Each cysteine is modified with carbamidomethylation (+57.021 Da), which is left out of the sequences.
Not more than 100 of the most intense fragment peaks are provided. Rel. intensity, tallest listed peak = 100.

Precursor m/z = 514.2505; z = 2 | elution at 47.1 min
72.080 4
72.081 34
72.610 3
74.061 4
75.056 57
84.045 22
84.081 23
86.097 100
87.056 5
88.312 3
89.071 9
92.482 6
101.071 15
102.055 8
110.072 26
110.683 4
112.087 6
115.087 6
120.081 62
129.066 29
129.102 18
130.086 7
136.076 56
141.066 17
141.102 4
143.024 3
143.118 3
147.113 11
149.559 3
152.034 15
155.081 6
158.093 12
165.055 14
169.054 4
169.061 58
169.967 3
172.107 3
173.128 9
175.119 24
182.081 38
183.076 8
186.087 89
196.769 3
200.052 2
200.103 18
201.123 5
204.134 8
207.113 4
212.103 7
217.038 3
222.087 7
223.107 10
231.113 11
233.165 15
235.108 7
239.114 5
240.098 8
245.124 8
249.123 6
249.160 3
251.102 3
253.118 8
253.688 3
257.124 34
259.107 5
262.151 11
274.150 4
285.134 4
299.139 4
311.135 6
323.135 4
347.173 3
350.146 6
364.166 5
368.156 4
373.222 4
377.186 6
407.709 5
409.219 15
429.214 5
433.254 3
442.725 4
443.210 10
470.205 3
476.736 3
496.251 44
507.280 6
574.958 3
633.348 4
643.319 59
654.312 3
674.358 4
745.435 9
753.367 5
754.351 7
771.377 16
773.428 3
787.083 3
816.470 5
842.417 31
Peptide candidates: {"GQAQFSFSR": "99%"}
Monoisotopic mass: 1026.4883 Da | Bond coverage: 7 of 8 | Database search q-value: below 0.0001 | Organism: Dicentrarchus labrax | Order not fixed by the main ion series: G1-Q2
Matched peaks:
- 84.045: imm(Q-NH3)
- 101.071: imm(Q)
- 112.087: imm(R-NH3)
- 120.081: imm(F)
- 158.093: a2
- 169.061: b2-NH3
- 175.119: y1
- 186.087: b2
- 239.114: b3-H2O
- 240.098: b3-NH3
- 245.124: y2-NH3
- 257.124: b3
- 262.151: y2
- 347.173: int. AQF
- 368.156: b4-NH3
- 377.186: y6-H2O^2
- 409.219: y3
- 476.736: y8-H2O^2
- 496.251: y4
- 643.319: y5
- 753.367: y6-H2O
- 754.351: y6-NH3
- 771.377: y6
- 842.417: y7

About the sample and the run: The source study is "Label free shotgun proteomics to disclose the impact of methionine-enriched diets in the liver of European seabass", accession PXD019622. Organism of origin: Dicentrarchus labrax. Recorded for this sample: material: liver; time: 85 days of feeding. Peptides were generated by digestion with trypsin. Acquired on Q Exactive.